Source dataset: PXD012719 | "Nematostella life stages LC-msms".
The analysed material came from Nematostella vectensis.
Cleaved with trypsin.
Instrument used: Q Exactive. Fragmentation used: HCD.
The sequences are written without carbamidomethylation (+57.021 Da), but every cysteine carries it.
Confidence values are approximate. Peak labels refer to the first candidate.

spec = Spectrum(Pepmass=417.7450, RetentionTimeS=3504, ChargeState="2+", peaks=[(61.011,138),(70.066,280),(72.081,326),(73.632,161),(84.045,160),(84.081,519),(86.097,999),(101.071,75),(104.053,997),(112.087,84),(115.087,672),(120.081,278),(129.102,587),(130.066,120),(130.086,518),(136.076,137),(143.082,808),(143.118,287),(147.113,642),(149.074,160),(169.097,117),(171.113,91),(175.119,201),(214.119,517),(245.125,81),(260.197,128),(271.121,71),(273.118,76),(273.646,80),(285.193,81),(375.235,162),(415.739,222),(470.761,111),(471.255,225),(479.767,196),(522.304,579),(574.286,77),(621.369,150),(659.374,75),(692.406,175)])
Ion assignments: [(72.081, "Imm-V"), (86.097, "Imm-L/I"), (112.087, "Imm-R-NH3"), (115.087, "a2"), (120.081, "Imm-F"), (143.082, "b2"), (143.118, "internal AV-CO"), (171.113, "internal AV"), (175.119, "y1"), (214.119, "b3"), (245.125, "y2-NH3"), (375.235, "y3"), (522.304, "y4"), (621.369, "y5"), (692.406, "y6")]
Possible identities:
1. AAAVFLSR	0.99
Mods: none; Chemical formula: C38H63N11O10; Calculated monoisotopic mass: 833.4759 Da; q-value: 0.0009; Measured neutral mass: 833.475 Da